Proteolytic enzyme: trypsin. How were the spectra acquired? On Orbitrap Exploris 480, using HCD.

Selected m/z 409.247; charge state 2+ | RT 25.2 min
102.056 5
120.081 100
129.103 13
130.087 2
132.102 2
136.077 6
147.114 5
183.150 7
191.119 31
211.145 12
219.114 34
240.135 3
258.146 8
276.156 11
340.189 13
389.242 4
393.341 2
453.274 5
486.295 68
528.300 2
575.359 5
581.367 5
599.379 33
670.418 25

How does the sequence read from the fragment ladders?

The precursor's neutral mass is 816.479 Da, given m/z 409.247 and charge 2+.

y series, read from the C-terminus, beginning at water plus a proton (19.018):
y1 147.114: +128.096 = K
y2 276.156: +129.042 = E
y3 389.242: +113.086 = L/I
y4 486.295: +97.053 = P
y5 599.379: +113.084 = L/I
y6 670.418: +71.039 = A
Going from the last y ion to the whole peptide (MH+): 147.07 = F

With a calculated mass of 816.475 Da, FALPLEK is the matched peptide. The masses do not tell L from I, so that choice is not read from the ladders.

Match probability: 0.99
Fragment assignments: 120.081 Imm-F | 486.295 y(4) | 219.114 b(2) | 599.379 y(5) | 191.119 a(2) | 670.418 y(6) | 340.189 internal PLE | 129.103 y(1)-H2O | 211.145 internal LP | 276.156 y(2) | 258.146 y(2)-H2O | 183.150 internal LP-CO | 453.274 internal LPLE | 147.114 y(1) | 581.367 y(5)-H2O | 102.056 Imm-E | 389.242 y(3) | 130.087 y(1)-NH3